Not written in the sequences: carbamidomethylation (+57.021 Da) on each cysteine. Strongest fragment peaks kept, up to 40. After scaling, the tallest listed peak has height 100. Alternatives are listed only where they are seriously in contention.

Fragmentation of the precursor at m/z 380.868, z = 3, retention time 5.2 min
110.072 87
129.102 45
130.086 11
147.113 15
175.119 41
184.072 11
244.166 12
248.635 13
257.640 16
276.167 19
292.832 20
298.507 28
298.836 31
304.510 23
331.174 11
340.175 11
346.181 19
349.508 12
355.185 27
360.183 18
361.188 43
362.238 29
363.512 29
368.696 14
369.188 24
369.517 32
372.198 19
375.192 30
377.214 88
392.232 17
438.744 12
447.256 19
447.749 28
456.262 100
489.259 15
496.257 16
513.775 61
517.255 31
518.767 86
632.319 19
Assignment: NDQRLHTTR
Confidence: 99%
Could also be: none
Mods: none | Formula: C45H77N19O16 | Matched intensity: 49% | Protein: Titin (TTN, Q8WZ42) | Protein positions: 12891-12899
Labelled peaks:
  456.262 y7(2+)
  377.214 y3
  110.072 H immonium
  513.775 y8(2+)
  175.119 y1
  375.192 parent-NH3(3+)
  447.749 y7-NH3(2+)
  304.510 y7(3+)
  276.167 y2
  447.256 y7-H2O(2+)
  360.183 y3-NH3
  392.232 y6(2+)
  496.257 y4-H2O
  257.640 y4(2+)
  248.635 y4-H2O(2+)

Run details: Organism(s): Homo sapiens. Experimental condition: material: right atrium biopsy; clinical group: mitral valve regurgitation; fraction: 7. Cleavage enzyme: trypsin. Note that the data were acquired on Q Exactive with HCD fragmentation.